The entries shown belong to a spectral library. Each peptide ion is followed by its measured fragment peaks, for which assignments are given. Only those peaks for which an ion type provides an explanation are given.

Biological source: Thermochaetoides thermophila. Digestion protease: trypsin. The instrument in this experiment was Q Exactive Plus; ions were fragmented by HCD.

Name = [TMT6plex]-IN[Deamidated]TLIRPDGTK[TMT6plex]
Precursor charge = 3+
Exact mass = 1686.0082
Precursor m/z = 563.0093
peak_mz,Height,Ion
112.087,3,imm. R-NH3
230.170,35,intact tag
315.258,10,a1
343.253,14,b1
373.715,9,y5++
376.275,11,y1
443.252,6,y6-NH3++
451.767,3,y6++
458.280,67,b2
471.302,19,b6++
477.322,3,y2
534.344,45,y3
557.006,15,precursor-H2O+++
559.329,10,b3
564.847,3,y8++
577.341,48,b8++
615.373,100,y9++
649.372,7,y4
664.375,6,y10-NH3++
672.414,20,b4
672.887,41,y10++
746.424,41,y5
785.496,7,b5
885.498,5,y6-NH3
924.571,5,b6-NH3
Estimated confidence: 0.99

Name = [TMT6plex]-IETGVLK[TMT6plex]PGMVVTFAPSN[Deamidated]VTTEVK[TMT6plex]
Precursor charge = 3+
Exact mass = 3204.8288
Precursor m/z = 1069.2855
peak_mz,Height,Ion
230.170,32,intact tag
315.259,7,a1
343.253,13,b1
376.274,26,y1
399.185,5,int(PSN[Deamidated]V)
472.296,15,b2
475.342,20,y2
573.341,6,b3
600.390,48,b7++
602.833,16,y9++
604.385,10,y3
630.365,6,b4
677.426,8,b9++
701.435,4,a5
705.433,12,y4
729.438,18,b5
742.948,38,b10++
792.482,55,b11++
806.480,28,y5
842.016,70,b12++
883.534,24,b13-H2O++
892.540,56,b13++
905.549,50,y6
957.068,29,b14-H2O++
966.074,50,b14++
1001.592,99,b15++
1020.576,25,y7
1063.278,13,precursor-H2O+++
1107.603,13,y8
1151.150,13,b18++
1186.654,5,y9-H2O
1199.774,25,b7
1204.659,100,y9
1275.697,25,y10
1367.762,6,y22++
1422.772,9,y11
1523.816,10,y12
1622.876,6,y13
1931.154,4,b14
Estimated confidence: 0.99

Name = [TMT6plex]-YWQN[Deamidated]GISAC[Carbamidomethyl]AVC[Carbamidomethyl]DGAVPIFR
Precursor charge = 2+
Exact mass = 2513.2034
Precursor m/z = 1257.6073
peak_mz,Height,Ion
175.118,21,y1
183.149,5,int(PI-CO)
211.144,5,int(PI)
230.169,59,intact tag
305.160,6,y2-NH3
365.236,26,a1
393.232,61,b1
515.297,15,y4-NH3
532.323,33,y4
551.318,13,a2
579.308,28,b2
679.374,9,a3
707.369,38,b3
759.448,100,y7
822.396,96,b4
874.477,6,y8
879.418,14,b5
992.500,12,b6
1034.510,8,y9
1079.535,6,b7
1150.568,7,b8
1204.611,5,y11
1249.098,13,precursor-NH3++
1310.610,5,b9
1364.638,7,y12
1365.652,7,y12 iso1
1381.650,6,b10
1435.684,7,y13
1480.702,10,b11
1522.715,10,y14
1692.807,34,y16
1807.837,7,y17
Estimated confidence: 0.99